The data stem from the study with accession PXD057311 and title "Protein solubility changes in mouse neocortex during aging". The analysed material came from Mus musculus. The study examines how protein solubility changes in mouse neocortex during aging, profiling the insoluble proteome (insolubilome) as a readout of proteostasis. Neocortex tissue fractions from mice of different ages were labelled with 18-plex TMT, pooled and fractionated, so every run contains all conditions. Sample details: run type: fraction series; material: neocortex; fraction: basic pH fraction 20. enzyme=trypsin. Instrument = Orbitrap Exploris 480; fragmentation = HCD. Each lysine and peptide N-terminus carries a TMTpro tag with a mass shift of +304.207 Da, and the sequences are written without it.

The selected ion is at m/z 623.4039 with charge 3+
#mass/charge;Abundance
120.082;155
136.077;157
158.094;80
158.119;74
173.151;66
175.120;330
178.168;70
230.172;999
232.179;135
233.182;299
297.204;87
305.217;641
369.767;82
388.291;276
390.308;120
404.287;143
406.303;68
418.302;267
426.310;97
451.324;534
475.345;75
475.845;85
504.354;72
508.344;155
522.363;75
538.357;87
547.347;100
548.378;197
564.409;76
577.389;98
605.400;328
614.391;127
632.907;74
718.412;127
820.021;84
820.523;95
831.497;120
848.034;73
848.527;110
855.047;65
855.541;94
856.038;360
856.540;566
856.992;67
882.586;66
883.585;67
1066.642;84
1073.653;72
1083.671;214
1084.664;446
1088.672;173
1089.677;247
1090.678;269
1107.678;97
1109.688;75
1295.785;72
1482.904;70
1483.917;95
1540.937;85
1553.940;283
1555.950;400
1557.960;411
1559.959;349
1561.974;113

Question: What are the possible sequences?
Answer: IEGNLKGPK
Reliability: secure, 99%
Alternatives: none

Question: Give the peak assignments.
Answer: 305.217 intact tag; 390.308 a1; 418.302 b1; 451.324 y1; 547.347 b2; 548.378 y2; 605.400 y3; 718.412 b4; 831.497 b5

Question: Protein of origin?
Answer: AHNAK nucleoprotein (Ahnak, E9Q616), residues 4935 to 4943.

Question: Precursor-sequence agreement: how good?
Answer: The error is +9.9 ppm relative to the theoretical m/z of 623.3977.